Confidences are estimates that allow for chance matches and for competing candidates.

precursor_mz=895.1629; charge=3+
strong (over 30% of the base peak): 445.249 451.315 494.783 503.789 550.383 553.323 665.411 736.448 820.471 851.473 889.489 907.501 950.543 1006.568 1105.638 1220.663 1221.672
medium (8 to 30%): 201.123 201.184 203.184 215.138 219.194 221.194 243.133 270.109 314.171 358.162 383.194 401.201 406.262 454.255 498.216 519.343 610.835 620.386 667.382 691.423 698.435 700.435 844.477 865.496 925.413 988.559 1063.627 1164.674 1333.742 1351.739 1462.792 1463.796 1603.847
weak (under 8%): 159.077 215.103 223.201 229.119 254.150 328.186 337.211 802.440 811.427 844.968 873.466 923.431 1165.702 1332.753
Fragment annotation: y5 at 851.473; b9 isotope at 1221.672; b9 at 1220.663; y6 at 950.543; y1 at 451.315; b7 at 1006.568; y2 at 550.383; y4 at 736.448; b8 at 1105.638; b6 at 907.501; b5 at 820.471; prec-NH3+++ at 889.489; y3 at 665.411; b7-H2O at 988.559; b2 at 519.343; y7 at 1063.627; b10 at 1333.742; b4 at 691.423; b3 at 620.386; b11 isotope at 1463.796; int DL-CO at 201.123; int LE at 243.133; b11 at 1462.792; int SVVD at 401.201; int DLE at 358.162; y8 at 1164.674; int VVD at 314.171; b1 at 406.262; int LT at 215.138; int VDL at 328.186; int DL at 229.119; int GT at 159.077; int VD at 215.103
Best hit: [iTRAQ8plex]-TLTAESVVDLEGTLVDADVK[iTRAQ8plex]
Match confidence: firm, 99%
PTMs: an iTRAQ 8-plex tag on the N-terminus and an iTRAQ 8-plex tag on K20 | Elemental formula: C103[13C]14H199N27[15N]2O41 | Neutral mass: 2682.467 Da | Order not shown by the fragments: none

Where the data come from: The sample was taken from Phaeodactylum tricornutum. Recorded for this sample: material: cells. Enzyme: trypsin. Measurements were performed with LTQ Orbitrap Velos as the instrument.